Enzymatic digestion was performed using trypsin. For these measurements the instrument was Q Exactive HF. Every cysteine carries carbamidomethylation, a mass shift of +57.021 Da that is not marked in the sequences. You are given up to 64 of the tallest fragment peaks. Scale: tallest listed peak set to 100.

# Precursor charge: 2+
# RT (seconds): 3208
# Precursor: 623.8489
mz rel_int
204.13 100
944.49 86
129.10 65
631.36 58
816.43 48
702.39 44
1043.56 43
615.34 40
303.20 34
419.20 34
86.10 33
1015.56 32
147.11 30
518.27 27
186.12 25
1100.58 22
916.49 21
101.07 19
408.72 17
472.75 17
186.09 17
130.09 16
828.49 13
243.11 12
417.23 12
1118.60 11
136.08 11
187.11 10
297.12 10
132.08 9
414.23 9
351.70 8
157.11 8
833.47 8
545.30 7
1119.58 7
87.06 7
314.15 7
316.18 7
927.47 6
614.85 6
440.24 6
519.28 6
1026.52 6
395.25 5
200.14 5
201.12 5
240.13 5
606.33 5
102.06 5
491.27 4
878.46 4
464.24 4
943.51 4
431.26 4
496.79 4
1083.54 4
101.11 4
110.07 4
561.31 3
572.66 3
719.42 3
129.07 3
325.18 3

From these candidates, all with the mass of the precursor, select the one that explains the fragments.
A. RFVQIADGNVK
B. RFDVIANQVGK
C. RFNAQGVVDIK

The peptide is RFDVIANQVGK (B). The matched b and y ions number 3 for A, 19 for B and 3 for C.

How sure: high, 99%
Assignments: y2 = 204.13; b8 = 944.49; y1-H2O = 129.10; b5 = 631.36; b7 = 816.43; b6 = 702.39; b9 = 1043.56; precursor-NH3^2+ = 615.34; y3 = 303.20; b3 = 419.20; L/I immonium = 86.10; a9 = 1015.56; y1 = 147.11; b4 = 518.27; y2-H2O = 186.12; b10 = 1100.58; a8 = 916.49; Q immonium = 101.07; b7^2+ = 408.72; b8^2+ = 472.75; int. AN = 186.09; y1-NH3 = 130.09; y8 = 828.49; int. NQ = 243.11; y2-NH3 = 187.11; y4-NH3 = 414.23; b6^2+ = 351.70; y5 = 545.30; N immonium = 87.06; int. ANQ = 314.15; b5^2+ = 316.18; b8-NH3 = 927.47; precursor-H2O^2+ = 614.85; b8-NH3^2+ = 464.24; y9 = 943.51; y4 = 431.26; K immonium = 101.11